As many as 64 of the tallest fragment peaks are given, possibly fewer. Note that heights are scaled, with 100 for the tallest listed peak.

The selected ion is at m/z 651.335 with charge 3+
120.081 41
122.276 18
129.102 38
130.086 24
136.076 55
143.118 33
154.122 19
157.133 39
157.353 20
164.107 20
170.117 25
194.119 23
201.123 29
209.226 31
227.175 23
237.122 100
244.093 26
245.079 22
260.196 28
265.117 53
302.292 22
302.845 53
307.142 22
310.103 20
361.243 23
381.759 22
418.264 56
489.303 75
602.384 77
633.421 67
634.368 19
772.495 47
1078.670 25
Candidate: TYAGDVTDIDEGILAGTLK (very likely, 90%)
PTMs: none
Monoisotopic mass: 1950.9786 Da
Bond coverage: 7 of 18
Observed mass: 1950.983 Da
Cleavage: one end was not made by the enzyme
Stretches of unproven order: T1-Y2, A3-E11, G12-I13, L18-K19
Explained peaks:
120.081 41 ?
122.276 18 ?
129.102 38 y(1)-18
130.086 24 y(1)-17
136.076 55 immonium Y
143.118 33 ?
154.122 19 ?
157.133 39 ?
157.353 20 ?
164.107 20 ?
170.117 25 ?
194.119 23 ?
201.123 29 y(4)-17^2
209.226 31 ?
227.175 23 int IL
237.122 100 a(2)
244.093 26 int AGD
245.079 22 ?
260.196 28 y(2)
265.117 53 b(2)
302.292 22 ?
302.845 53 ?
307.142 22 ?
310.103 20 ?
361.243 23 y(3)
381.759 22 ?
418.264 56 y(4)
489.303 75 y(5)
602.384 77 y(6)
633.421 67 ?
634.368 19 ?
772.495 47 y(8)
1078.670 25 ?

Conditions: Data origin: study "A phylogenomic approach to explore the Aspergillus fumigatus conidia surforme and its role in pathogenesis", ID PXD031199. Sample conditions: material: conidial surface peptides (trypsin shaving); medium: potato dextrose agar. The proteins underwent trypsin digestion. MS/MS acquired on Q Exactive HF.